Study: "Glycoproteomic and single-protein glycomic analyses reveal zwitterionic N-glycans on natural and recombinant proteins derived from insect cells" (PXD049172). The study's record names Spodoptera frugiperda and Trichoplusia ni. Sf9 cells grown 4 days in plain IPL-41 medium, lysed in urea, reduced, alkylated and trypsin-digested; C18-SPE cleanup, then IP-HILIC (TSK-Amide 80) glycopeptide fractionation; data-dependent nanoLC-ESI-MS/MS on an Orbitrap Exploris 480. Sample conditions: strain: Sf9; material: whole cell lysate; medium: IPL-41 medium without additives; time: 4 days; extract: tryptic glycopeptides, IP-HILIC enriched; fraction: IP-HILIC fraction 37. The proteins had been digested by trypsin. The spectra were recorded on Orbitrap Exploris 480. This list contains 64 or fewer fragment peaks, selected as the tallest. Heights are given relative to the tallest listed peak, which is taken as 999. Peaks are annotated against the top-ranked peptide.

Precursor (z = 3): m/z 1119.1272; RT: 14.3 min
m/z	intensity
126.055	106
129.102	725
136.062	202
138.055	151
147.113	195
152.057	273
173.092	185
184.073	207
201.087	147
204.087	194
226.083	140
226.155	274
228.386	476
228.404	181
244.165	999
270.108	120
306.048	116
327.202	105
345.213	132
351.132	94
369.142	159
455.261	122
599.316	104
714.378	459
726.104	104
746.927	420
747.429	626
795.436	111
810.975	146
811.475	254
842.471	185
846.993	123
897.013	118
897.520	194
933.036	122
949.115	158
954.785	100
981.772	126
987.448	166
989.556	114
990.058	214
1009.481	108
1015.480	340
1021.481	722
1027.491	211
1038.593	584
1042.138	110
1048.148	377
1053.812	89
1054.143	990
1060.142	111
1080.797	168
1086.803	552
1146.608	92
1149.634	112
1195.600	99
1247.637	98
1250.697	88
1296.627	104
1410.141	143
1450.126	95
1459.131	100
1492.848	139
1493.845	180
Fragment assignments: 147.113 -> y1 | 244.165 -> y2 | 345.213 -> y3 | 714.378 -> y7 | 842.471 -> y8 | 1038.593 -> y10 | 1492.848 -> y14 | 746.927 -> y14^2 | 810.975 -> y15^2 | 897.013 -> y17^2 | 989.556 -> y19^2 | 201.087 -> b2 | 129.102 -> y1-H2O | 226.155 -> y2-H2O | 327.202 -> y3-H2O | 599.316 -> y6-H2O | 1149.634 -> y11-NH3 | 270.108 -> b3-H3PO4 | 173.092 -> a2 | 455.261 -> int. PTKQ | 747.429 -> y14^2 M+1 | 811.475 -> y15^2 M+1 | 897.520 -> y17^2 M+1 | 990.058 -> y19^2 M+1 | 1493.845 -> y14 M+1
Call: AES(ph)SDDS(ph)DS(ph)EDNATAKPTKQPVKPSNATPK
Confidence in the match: 0.35
Close rivals: AES(ph)S(ph)DDS(ph)DSEDNATAKPTKQPVKPSNATPK (prob. 0.20); AES(ph)S(ph)DDSDS(ph)EDNATAKPTKQPVKPSNATPK (prob. 0.15); AESS(ph)DDS(ph)DS(ph)EDNATAKPTKQPVKPSNATPK (prob. 0.15)